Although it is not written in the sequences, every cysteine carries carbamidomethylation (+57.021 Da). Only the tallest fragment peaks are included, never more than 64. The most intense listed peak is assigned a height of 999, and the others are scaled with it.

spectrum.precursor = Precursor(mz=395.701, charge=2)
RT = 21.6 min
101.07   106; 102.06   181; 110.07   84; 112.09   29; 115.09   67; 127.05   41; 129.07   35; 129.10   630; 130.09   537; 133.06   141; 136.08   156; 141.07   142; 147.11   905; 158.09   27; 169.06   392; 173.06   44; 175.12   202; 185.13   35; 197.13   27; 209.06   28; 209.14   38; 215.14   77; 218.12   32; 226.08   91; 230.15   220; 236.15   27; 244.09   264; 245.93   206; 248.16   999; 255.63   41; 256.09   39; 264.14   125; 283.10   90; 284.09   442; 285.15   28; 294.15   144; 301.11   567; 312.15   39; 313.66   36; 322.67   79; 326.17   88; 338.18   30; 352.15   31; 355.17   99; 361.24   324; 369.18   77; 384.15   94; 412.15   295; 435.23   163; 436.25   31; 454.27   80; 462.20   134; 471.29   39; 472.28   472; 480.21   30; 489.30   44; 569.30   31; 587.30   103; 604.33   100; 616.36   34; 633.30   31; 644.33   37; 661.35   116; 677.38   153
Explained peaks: 147.11 y1 | 248.16 y2 | 361.24 y3 | 489.30 y4 | 604.33 y5 | 661.35 y6 | 129.10 y1-H2O | 130.09 y1-NH3 | 230.15 y2-H2O | 471.29 y4-H2O | 472.28 y4-NH3 | 236.15 y4-H2O^2+ | 587.30 y5-NH3 | 294.15 y5-NH3^2+ | 322.67 y6-NH3^2+ | 169.06 b2-H2O | 284.09 b3-H2O | 412.15 b4-H2O | 102.06 a1 | 173.06 GD internal | 197.13 LT-H2O internal | 215.14 LT internal | 244.09 DQ internal | 301.11 GDQ internal | 101.07 immonium Q
Candidates, best first:
- EGDQLTK [0.99]
Modifications: none; Elemental formula: C32H55N9O14; Taxon: Homo sapiens; Order not shown by the fragments: none

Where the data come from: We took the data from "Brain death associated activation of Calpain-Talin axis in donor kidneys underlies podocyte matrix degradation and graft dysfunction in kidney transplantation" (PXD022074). The sample was obtained from Homo sapiens. Experimental condition: run type: fraction series; material: kidney cortex biopsy, pooled; fraction: gel slice 11. The protease used was trypsin. Which instrument? Q Exactive HF.